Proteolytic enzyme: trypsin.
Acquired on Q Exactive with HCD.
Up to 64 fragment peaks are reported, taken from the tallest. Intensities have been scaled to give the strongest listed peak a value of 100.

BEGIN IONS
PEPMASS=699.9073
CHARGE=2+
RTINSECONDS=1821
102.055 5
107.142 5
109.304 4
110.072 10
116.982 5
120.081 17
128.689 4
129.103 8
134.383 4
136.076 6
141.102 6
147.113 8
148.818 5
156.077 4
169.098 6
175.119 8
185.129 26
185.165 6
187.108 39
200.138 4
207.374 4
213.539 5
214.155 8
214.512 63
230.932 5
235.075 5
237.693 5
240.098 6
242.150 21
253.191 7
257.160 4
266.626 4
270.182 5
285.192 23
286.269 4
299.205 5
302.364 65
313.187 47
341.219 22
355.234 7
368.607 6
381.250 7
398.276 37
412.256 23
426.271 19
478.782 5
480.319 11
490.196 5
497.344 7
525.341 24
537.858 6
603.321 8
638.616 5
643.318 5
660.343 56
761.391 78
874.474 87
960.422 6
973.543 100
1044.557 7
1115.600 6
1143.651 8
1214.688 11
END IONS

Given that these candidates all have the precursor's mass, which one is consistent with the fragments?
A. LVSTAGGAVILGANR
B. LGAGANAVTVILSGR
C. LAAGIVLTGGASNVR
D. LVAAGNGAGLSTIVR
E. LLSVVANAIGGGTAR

LAAGIVLTGGASNVR (C).

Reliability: 99%
What each peak is: 973.543 = y(10); 874.474 = y(9); 761.391 = y(8); 660.343 = y(7); 313.187 = b(4); 398.276 = a(5); 185.129 = b(2); 525.341 = b(6); 285.192 = a(4); 341.219 = internal AGIV; 242.150 = internal AGI; 426.271 = b(5); 1214.688 = y(13); 1143.651 = y(12); 175.119 = y(1); 603.321 = y(6); 497.344 = a(6); 643.318 = y(7)-NH3; 270.182 = internal GIV; 257.160 = y(2)-NH3